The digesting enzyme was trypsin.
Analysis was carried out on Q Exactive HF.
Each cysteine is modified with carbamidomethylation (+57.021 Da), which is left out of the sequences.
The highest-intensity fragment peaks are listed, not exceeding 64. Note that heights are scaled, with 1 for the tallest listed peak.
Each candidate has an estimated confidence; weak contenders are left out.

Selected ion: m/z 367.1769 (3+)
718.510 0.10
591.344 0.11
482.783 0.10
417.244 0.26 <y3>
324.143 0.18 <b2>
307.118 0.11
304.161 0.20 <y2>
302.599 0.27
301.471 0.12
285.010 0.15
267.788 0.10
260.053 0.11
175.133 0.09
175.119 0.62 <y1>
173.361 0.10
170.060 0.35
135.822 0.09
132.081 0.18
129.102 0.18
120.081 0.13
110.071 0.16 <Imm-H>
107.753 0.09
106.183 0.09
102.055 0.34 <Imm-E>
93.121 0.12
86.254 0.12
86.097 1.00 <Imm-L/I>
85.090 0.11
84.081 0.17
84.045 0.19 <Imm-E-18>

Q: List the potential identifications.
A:
#1 WHETELER	95%

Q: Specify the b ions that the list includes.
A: b2.

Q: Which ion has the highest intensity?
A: Peak m/z 86.097 -> Imm-L/I: the immonium ion of leucine or isoleucine.

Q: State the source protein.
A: Stress response protein ish1 (ASPBRDRAFT_125142, A0A1L9UJN0), residues 33 to 40.

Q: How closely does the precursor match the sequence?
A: From the calculated m/z, 367.1771, an error of -0.5 ppm follows.